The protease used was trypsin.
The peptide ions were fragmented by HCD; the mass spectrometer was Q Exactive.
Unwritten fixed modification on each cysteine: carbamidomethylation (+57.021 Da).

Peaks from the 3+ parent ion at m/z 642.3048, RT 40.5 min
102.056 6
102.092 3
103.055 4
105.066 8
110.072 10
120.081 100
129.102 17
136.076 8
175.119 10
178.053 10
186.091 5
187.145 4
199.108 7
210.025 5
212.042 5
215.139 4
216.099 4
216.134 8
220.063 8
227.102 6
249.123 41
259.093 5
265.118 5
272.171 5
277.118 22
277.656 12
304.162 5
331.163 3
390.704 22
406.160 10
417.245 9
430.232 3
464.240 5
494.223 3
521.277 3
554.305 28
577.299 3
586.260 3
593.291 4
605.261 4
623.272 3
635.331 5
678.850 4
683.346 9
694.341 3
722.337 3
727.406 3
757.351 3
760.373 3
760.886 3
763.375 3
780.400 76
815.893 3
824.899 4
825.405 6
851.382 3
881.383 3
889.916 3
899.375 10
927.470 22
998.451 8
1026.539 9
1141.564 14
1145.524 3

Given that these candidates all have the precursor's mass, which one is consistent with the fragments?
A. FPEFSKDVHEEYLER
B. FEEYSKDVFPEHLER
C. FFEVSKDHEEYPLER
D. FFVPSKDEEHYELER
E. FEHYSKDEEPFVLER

B fits best. Matched b and y ions stand at 4 for A, 21 for B, 4 for C, 4 for D and 5 for E.

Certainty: near certain
Explained peaks:
m/z 102.056: imm E
m/z 110.072: imm H
m/z 120.081: imm F
m/z 136.076: imm Y
m/z 175.119: y1
m/z 199.108: int PE-CO
m/z 216.134: int SK
m/z 227.102: int PE
m/z 249.123: a2
m/z 259.093: int EE
m/z 277.118: b2
m/z 277.656: y4^2+
m/z 304.162: y2
m/z 331.163: int SKD
m/z 390.704: y6^2+
m/z 406.160: b3
m/z 417.245: y3
m/z 430.232: int SKDV
m/z 464.240: y7^2+
m/z 494.223: int YSKD
m/z 554.305: y4
m/z 635.331: y10^2+
m/z 678.850: y11^2+
m/z 683.346: y5
m/z 760.373: y12^2+
m/z 763.375: y6-NH3
m/z 780.400: y6
m/z 815.893: y13-H2O^2+
m/z 824.899: y13^2+
m/z 825.405: y13^2+ M+1
m/z 899.375: b7
m/z 927.470: y7
m/z 998.451: b8
m/z 1026.539: y8
m/z 1141.564: y9
m/z 1145.524: b9